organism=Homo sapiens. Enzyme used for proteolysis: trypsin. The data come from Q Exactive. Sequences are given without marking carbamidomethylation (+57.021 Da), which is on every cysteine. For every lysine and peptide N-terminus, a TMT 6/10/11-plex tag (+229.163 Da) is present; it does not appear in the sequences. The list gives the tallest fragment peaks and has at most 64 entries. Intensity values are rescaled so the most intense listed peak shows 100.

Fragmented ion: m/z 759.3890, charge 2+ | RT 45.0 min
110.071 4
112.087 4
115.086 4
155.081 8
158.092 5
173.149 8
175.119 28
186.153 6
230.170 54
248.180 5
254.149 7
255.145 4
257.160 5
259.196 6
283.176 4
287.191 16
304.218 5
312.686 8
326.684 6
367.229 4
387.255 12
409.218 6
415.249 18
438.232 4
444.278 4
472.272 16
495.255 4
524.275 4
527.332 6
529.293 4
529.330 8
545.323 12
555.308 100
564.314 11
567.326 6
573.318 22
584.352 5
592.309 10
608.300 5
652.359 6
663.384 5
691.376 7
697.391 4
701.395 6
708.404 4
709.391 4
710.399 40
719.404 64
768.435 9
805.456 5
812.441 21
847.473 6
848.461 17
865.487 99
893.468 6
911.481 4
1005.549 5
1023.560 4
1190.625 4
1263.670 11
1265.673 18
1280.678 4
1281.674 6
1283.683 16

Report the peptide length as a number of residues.
Its length is 13 residues.

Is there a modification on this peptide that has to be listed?
Yes, this peptide has phosphorylation on T4.

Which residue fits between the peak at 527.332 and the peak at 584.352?
Between the peaks lies a gap of 57.020, matching glycine (G), for which the residue mass is 57.021.

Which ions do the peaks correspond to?
112.09 immonium R-NH3 | 155.08 int(GP) | 158.09 y1-NH3 | 175.12 y1 | 230.17 whole tag | 254.15 int(PGV) | 257.16 y2-NH3 | 259.20 a1 | 287.19 b1 | 387.26 a2 | 415.25 b2 | 444.28 a3 | 472.27 b3 | 495.26 int(PSGPGV) | 527.33 y5 | 555.31 b4-H3PO4 | 567.33 y6-NH3 | 584.35 y6 | 652.36 b5-H3PO4 | 710.40 prec-H3PO4++ | 768.44 y8 | 847.47 y9-H2O | 848.46 y9-NH3 | 865.49 y9 | 893.47 b8-H3PO4 | 1005.55 y11-H3PO4

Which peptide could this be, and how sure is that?
GQGT(+79.97)PPSGPGVVR
Confidence in the match: near certain, 99%
Could also be: nothing close

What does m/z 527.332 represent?
The signal at m/z 527.332 is annotated y5: the last 5 residues (PGVVR), charge 1+.